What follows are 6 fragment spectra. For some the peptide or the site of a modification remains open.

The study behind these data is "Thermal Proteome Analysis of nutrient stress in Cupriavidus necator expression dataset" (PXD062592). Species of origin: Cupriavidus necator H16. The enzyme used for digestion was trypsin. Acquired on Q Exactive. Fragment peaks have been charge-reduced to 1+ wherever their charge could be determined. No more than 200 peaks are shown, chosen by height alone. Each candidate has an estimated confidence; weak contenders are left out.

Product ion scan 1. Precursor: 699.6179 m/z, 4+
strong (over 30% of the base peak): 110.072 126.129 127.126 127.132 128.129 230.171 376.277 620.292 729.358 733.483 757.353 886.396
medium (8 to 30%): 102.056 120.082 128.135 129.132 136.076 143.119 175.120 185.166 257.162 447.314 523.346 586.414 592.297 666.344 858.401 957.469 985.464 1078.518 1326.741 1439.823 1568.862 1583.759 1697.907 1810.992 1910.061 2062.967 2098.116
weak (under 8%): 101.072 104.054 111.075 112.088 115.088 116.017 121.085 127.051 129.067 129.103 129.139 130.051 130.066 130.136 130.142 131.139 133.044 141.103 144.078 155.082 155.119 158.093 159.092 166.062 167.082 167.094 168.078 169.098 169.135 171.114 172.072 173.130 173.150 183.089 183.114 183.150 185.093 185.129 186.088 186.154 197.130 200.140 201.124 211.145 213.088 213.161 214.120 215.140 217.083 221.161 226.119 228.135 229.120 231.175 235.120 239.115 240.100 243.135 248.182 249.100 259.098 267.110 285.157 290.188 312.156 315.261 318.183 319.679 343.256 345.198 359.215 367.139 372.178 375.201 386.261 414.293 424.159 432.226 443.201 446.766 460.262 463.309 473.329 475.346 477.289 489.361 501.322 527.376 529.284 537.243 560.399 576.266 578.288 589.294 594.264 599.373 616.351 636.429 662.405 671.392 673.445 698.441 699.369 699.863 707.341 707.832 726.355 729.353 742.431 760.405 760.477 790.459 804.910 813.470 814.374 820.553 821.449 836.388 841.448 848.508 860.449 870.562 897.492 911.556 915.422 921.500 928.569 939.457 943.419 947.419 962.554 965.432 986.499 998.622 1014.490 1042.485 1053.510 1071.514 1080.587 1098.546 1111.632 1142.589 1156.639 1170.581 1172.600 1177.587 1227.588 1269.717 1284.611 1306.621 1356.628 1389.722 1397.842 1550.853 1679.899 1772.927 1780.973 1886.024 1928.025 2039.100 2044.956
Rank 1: [TMT6plex]-ETC[Carbamidomethyl]HEVLEELGLH[Carbamidomethyl]NDPLFK[TMT6plex]
Estimated confidence: 70%
Competing matches: nothing close
Fragment annotation: 102.056 imm. E, 110.072 imm. H, 111.075 imm. H isotope, 120.082 imm. F, 121.085 imm. F isotope, 126.129 reporter ion, 127.126 reporter ion, 127.132 reporter ion, 128.129 reporter ion, 128.135 reporter ion, 129.132 reporter ion, 129.139 reporter ion, 130.136 reporter ion, 130.142 reporter ion, 131.139 reporter ion, 133.044 imm. C(cam), 143.119 internal-LG-CO, 171.114 internal-LG, 183.150 internal-PL-CO, 185.093 internal-DP-CO, 185.166 internal-VL-CO, 201.124 internal-EV-CO, 211.145 internal-PL, 213.088 internal-DP, 213.161 internal-VL, 215.140 internal-LE-CO, 229.120 internal-EV, 230.171 tag ion, 231.175 tag ion isotope, 239.115 internal-HE-CO, 243.135 internal-LE, 249.100 internal-HE-H2O, 267.110 internal-HE, 359.215 b(1), 372.178 internal-LEE, 376.277 y(1), 424.159 internal-H[Carbamidomethyl]ND, 460.262 b(2), 523.346 y(2), 537.243 internal-LH[Carbamidomethyl]ND, 592.297 a(3), 620.292 b(3), 636.429 y(3), 726.355 b(10)-H2O++, 729.358 a(4), 733.483 y(4), 757.353 b(4), 848.508 y(5), 858.401 a(5), 886.396 b(5), 897.492 y(13)-NH3++, 957.469 a(6), 962.554 y(6), 985.464 b(6), 1071.514 b(16)-H2O++, 1098.546 b(7), 1156.639 y(7), 1227.588 b(8), 1269.717 y(8), 1326.741 y(9), 1356.628 b(9), 1439.823 y(10), 1550.853 y(11)-H2O, 1568.862 y(11), 1679.899 y(12)-H2O, 1697.907 y(12), 1810.992 y(13), 1910.061 y(14), 2039.100 y(15), 2044.956 b(15)-H2O, 2062.967 b(15)

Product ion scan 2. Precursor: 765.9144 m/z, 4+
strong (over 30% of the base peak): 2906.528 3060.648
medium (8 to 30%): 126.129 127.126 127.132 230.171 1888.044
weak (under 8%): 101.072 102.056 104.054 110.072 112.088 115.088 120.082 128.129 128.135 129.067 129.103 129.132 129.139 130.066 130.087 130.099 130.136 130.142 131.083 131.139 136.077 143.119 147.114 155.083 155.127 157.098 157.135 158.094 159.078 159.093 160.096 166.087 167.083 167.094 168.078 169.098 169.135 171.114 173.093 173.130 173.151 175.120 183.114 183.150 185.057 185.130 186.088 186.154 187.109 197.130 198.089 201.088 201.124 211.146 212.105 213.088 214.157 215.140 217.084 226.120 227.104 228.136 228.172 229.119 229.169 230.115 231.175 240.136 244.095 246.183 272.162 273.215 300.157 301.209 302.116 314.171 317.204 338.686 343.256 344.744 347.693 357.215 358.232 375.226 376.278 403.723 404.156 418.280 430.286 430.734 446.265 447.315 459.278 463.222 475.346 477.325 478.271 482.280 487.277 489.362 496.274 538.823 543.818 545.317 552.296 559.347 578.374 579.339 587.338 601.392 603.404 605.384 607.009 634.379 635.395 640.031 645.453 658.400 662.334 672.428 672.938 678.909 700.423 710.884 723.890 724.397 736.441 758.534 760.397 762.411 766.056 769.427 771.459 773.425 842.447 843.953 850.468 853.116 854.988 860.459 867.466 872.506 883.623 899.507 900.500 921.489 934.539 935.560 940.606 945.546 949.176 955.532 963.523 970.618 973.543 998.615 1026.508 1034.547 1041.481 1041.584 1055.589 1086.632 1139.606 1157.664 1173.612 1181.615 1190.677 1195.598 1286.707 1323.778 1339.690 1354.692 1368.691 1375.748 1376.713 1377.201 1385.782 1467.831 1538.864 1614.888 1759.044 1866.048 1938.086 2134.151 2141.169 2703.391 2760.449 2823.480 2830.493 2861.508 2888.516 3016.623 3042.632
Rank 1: no confident match

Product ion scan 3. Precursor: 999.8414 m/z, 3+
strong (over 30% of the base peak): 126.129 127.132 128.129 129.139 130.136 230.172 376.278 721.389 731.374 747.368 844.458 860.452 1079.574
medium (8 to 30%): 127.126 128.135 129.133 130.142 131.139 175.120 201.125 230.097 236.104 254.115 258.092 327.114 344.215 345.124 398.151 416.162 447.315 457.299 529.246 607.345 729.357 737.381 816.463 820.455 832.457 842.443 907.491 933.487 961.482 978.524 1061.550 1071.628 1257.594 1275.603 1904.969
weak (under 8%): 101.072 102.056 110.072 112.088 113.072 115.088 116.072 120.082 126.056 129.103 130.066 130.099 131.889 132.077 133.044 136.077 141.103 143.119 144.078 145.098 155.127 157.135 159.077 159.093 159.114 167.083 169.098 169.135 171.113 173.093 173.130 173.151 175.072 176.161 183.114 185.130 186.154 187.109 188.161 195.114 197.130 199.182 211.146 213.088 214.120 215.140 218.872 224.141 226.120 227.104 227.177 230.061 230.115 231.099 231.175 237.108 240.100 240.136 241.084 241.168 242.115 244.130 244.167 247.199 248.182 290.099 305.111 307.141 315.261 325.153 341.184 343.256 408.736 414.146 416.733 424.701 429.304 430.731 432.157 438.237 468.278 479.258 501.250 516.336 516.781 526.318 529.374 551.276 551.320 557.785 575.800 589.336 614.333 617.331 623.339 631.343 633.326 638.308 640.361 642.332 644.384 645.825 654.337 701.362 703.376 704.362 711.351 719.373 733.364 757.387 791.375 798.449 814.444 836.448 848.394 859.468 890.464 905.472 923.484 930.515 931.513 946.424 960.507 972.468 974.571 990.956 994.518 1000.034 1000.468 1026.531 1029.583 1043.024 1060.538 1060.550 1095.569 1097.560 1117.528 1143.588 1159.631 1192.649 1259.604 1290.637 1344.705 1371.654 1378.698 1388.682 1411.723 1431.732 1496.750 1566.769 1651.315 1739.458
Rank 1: [TMT6plex]-THYC[Carbamidomethyl]GLVTEQFSGQEVALTGWVQR as its M+2 isotope
Estimated confidence: 40%
Competing matches: nothing close
Fragment annotation: 101.072 imm. Q, 102.056 imm. E, 110.072 imm. H, 112.088 imm. R-NH3, 120.082 imm. F, 126.129 reporter ion, 127.126 reporter ion, 127.132 reporter ion, 128.129 reporter ion, 128.135 reporter ion, 129.133 reporter ion, 129.139 reporter ion, 130.136 reporter ion, 130.142 reporter ion, 131.139 reporter ion, 133.044 imm. C(cam), 136.077 imm. Y, 159.093 imm. W, 175.120 y(1), 230.172 tag ion, 231.175 tag ion isotope, 424.701 b(5)++, 468.278 b(2), 631.343 b(3), 645.825 b(9)++, 791.375 b(4), 842.443 y(7)-NH3, 848.394 b(5), 930.515 y(8), 931.513 y(8) isotope, 933.487 a(6), 961.482 b(6), 1029.583 y(9), 1060.550 b(7), 1061.550 b(7) isotope, 1143.588 b(8)-H2O, 1290.637 b(9)

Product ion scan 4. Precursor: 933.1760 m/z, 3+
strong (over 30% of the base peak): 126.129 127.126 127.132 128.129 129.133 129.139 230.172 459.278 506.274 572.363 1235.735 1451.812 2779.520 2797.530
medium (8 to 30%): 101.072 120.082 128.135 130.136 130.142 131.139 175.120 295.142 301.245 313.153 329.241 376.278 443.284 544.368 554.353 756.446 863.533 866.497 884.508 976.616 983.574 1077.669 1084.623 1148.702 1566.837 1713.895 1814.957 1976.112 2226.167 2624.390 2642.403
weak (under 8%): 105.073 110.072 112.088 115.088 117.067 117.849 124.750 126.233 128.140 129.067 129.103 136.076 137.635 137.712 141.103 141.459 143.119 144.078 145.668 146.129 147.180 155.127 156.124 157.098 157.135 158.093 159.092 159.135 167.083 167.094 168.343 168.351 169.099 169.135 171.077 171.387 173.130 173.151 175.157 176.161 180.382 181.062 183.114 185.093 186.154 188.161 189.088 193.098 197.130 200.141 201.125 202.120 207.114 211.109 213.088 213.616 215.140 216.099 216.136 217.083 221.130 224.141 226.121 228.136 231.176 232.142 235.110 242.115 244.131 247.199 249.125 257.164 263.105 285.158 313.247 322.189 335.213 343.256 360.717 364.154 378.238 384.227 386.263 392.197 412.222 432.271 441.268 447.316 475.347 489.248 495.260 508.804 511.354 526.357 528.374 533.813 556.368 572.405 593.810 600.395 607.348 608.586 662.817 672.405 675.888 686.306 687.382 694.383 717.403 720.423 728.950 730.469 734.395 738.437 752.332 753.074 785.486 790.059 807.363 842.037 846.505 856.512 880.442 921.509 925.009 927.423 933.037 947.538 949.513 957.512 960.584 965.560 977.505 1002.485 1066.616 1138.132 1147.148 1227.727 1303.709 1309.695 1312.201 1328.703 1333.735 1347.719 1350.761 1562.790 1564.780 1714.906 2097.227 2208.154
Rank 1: unknown

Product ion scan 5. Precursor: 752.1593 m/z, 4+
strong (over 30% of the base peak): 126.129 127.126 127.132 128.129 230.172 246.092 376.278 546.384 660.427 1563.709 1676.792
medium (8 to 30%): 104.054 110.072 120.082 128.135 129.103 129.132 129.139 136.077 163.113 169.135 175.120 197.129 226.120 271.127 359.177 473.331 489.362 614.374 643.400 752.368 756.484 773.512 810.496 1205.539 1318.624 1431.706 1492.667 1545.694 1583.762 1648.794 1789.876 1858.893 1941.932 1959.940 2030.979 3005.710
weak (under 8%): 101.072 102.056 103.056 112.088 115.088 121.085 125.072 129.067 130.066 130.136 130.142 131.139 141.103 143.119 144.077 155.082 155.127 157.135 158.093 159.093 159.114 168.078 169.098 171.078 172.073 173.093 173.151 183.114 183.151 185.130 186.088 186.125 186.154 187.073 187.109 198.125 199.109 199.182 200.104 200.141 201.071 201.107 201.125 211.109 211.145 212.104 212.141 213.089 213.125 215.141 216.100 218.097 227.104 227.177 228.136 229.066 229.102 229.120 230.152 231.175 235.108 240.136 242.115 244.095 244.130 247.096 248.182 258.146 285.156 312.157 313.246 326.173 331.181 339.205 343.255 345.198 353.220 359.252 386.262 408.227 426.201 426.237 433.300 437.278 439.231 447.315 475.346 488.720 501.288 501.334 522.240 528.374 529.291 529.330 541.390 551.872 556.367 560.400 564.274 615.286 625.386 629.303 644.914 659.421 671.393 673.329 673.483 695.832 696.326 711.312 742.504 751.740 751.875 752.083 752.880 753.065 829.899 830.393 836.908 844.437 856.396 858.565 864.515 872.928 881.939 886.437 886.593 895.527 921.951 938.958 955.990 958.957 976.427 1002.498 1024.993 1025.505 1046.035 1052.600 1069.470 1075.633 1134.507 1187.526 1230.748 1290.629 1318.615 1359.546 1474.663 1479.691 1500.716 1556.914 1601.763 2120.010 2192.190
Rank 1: MNIPVFHDDQHGTAIISTAALLNGLK[TMT6plex]
Estimated confidence: 99%
Competing matches: nothing close
Chemical formula: C131[13C]4H218N35[15N]O39S
Fragment annotation: 101.072 imm. Q, 104.054 imm. M, 110.072 imm. H, 120.082 imm. F, 121.085 imm. F isotope, 126.129 reporter ion, 127.126 reporter ion, 127.132 reporter ion, 128.129 reporter ion, 128.135 reporter ion, 129.132 reporter ion, 129.139 reporter ion, 130.136 reporter ion, 130.142 reporter ion, 131.139 reporter ion, 144.077 internal-NG-CO, 155.082 internal-TA-H2O, 157.135 internal-AI-CO, 169.135 internal-PV-CO, 172.073 internal-NG, 173.093 internal-TA, 183.114 internal-IS-H2O, 183.151 internal-IP-CO, 185.130 internal-AI, 197.129 internal-PV, 199.182 internal-II-CO, 200.141 internal-NI-CO, 201.125 internal-IS, 211.145 internal-IP, 216.100 internal-DQ-CO, 218.097 a(2), 226.120 internal-TAA-H2O, 227.177 internal-II, 228.136 internal-NI, 229.066 b(2)-NH3, 230.172 tag ion, 231.175 tag ion isotope, 244.095 internal-DQ, 244.130 internal-TAA, 246.092 b(2), 247.096 b(2) isotope, 285.156 internal-LNG, 331.181 a(3), 359.177 b(3), 359.252 y(1)-NH3, 376.278 y(1), 489.362 y(2), 528.374 y(3)-H2O, 546.384 y(3), 643.400 y(4)-NH3, 660.427 y(4), 711.312 internal-PVFHDD, 756.484 y(5)-NH3, 773.512 y(5), 829.899 b(15)-H2O++, 886.437 b(16)-H2O++, 886.593 y(6), 938.958 b(17)++, 1024.993 b(19)++, 1474.663 b(13)-H2O, 1492.667 b(13), 1545.694 b(14)-H2O, 1563.709 b(14), 1648.794 a(15), 1676.792 b(15), 1789.876 b(16), 1858.893 b(17)-H2O, 1959.940 b(18)-H2O, 2030.979 b(19)-H2O

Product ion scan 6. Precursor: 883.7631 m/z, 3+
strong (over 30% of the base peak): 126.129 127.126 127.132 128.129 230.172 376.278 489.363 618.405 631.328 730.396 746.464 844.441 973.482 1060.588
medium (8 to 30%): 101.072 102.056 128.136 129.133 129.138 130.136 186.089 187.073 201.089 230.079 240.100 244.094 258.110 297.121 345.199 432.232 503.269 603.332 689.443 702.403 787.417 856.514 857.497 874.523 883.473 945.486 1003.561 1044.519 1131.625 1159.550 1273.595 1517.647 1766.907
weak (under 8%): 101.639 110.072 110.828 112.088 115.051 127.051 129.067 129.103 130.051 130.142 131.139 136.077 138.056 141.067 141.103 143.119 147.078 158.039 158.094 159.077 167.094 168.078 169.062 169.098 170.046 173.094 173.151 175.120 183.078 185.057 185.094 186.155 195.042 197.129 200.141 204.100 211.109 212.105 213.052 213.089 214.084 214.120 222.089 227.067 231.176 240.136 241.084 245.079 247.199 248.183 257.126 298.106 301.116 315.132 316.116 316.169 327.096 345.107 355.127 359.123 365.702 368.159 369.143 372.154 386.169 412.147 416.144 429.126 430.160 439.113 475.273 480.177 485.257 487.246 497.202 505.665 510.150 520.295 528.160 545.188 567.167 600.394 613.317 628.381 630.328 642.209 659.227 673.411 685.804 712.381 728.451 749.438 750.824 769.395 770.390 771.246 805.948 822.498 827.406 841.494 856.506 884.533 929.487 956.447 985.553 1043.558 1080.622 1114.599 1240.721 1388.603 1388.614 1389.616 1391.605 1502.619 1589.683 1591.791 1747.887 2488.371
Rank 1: [TMT6plex]-DSAQVGGEADNDEAGEQGAEIK[TMT6plex] as its M+1 isotope
Estimated confidence: 99%
Competing matches: nothing close
Chemical formula: C102[13C]8H176N28[15N]2O45
Fragment annotation: 101.072 imm. Q, 102.056 imm. E, 115.051 internal-GG, 126.129 reporter ion, 127.126 reporter ion, 127.132 reporter ion, 128.129 reporter ion, 128.136 reporter ion, 129.067 internal-AG, 129.133 reporter ion, 129.138 reporter ion, 130.136 reporter ion, 130.142 reporter ion, 131.139 reporter ion, 141.067 internal-SA-H2O, 158.094 internal-QG-CO, 159.077 internal-SA, 169.062 internal-GE-H2O, 173.094 internal-EA-CO, 183.078 internal-EA-H2O, 186.089 internal-QG, 187.073 internal-GE, 201.089 internal-EA, 214.120 internal-VGG, 227.067 internal-DE-H2O, 230.079 internal-DN, 230.172 tag ion, 231.176 tag ion isotope, 240.100 internal-EQ-H2O, 244.094 internal-GGE, 245.079 internal-DE, 257.126 internal-QGA, 258.110 internal-EQ, 297.121 internal-GEQ-H2O, 298.106 internal-EAD-H2O, 301.116 internal-ADN, 315.132 internal-GEQ, 316.116 internal-EAD, 345.107 internal-DND, 345.199 b(1), 359.123 internal-NDE, 372.154 internal-GEQG, 376.278 y(1), 386.169 internal-AGEQ, 416.144 internal-ADND, 430.160 internal-EADN, 432.232 b(2), 475.273 a(3), 485.257 b(3)-H2O, 489.363 y(2), 503.269 b(3), 600.394 y(3)-H2O, 603.332 a(4), 613.317 b(4)-H2O, 618.405 y(3), 631.328 b(4), 689.443 y(4), 702.403 a(5), 712.381 b(5)-H2O, 728.451 y(5)-H2O, 730.396 b(5), 746.464 y(5), 770.390 b(6)-NH3, 787.417 b(6), 827.406 b(7)-NH3, 844.441 b(7), 856.506 y(6)-H2O, 857.497 y(6)-NH3, 874.523 y(6), 945.486 a(8), 956.447 b(8)-NH3, 973.482 b(8), 985.553 y(7)-H2O, 1003.561 y(7), 1043.558 y(8)-NH3, 1044.519 b(9), 1060.588 y(8), 1114.599 y(9)-NH3, 1131.625 y(9), 1159.550 b(10), 1273.595 b(11), 1388.614 b(12), 1389.616 b(12) isotope